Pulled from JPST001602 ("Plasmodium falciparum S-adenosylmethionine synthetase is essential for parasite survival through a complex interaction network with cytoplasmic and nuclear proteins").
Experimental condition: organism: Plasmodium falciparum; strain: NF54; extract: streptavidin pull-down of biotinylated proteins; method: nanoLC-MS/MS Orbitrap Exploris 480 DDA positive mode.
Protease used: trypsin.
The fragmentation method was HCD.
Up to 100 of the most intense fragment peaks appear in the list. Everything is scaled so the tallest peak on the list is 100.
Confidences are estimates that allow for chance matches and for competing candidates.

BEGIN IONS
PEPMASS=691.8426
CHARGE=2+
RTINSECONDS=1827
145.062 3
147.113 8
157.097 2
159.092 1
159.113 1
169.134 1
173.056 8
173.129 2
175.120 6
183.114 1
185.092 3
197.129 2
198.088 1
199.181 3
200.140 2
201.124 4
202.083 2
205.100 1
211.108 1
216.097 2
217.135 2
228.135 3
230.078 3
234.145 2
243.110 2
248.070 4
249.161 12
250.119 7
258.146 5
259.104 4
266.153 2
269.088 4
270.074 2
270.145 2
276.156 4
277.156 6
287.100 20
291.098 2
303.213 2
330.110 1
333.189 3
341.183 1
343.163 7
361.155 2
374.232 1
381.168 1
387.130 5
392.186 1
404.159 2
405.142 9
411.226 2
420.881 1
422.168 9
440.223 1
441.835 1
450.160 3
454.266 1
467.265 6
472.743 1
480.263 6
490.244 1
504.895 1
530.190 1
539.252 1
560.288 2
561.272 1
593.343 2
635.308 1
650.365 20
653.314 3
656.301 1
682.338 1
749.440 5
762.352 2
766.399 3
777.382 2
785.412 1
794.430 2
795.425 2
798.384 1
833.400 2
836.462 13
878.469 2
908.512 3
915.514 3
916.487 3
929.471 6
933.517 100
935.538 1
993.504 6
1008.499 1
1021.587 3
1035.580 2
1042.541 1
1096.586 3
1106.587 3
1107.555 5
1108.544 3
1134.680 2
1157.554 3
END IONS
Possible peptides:
- GDNYPSVGIFASR (99%)
Elemental formula: C61H91N17O20
Theoretical neutral mass: 1381.6626 Da
Error: +5.8 ppm
Bonds covered: 10 of 12
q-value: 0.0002
Order taken from the database: G1-D2, A11-S12
Peak annotations:
145.062 a2
157.097 int VG
173.056 b2
175.120 y1
185.092 int PS
202.083 int DN-CO
230.078 int DN
259.104 a3
269.088 b3-H2O
270.074 b3-NH3
287.100 b3
333.189 y3
341.183 int PSVG
422.168 a4
450.160 b4
454.266 int PSVGI
467.265 y9^2
480.263 y4
530.190 b5-NH3
593.343 y5
650.365 y6
749.440 y7
836.462 y8
915.514 y9-H2O
916.487 y9-NH3
933.517 y9
1096.586 y10